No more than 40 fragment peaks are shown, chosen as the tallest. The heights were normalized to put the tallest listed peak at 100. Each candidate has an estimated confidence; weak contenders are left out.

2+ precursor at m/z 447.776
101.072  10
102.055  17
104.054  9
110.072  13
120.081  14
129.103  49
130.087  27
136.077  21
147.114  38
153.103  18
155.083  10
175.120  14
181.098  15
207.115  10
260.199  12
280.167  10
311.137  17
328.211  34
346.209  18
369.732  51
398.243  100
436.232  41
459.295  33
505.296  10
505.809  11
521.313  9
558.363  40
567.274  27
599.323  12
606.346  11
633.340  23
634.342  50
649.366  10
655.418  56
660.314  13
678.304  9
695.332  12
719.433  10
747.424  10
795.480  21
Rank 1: VGT[-18.0106]PVLAGAK
Confidence: 90%
PTMs: dehydration on T3; Formula: C41H71N11O11; Bonds covered: 7 of 9; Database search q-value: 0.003; Order not fixed by the main ion series: A7-A9
Annotated peaks:
y9^2	398.243
y7	655.418
y8^2	369.732
a2	129.103
y6	558.363
y1	147.114
y7^2	328.211
y5	459.295
y1-NH3	130.087
y9	795.480
int. T[-18.0106]P-CO	153.103
y4	346.209
int. T[-18.0106]P	181.098
int. T[-18.0106]PV	280.167

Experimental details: The sample was sourced from Acididesulfobacillus acetoxydans. Sample details: strain: DSM 29876; material: cells; medium: anoxic basal medium with glycerol and yeast extract; time: mid-exponential phase; treatment: nitrate as electron acceptor (20 mM nitrate). Digest: trypsin. MS instrument: Orbitrap Exploris 480 | fragmentation: HCD.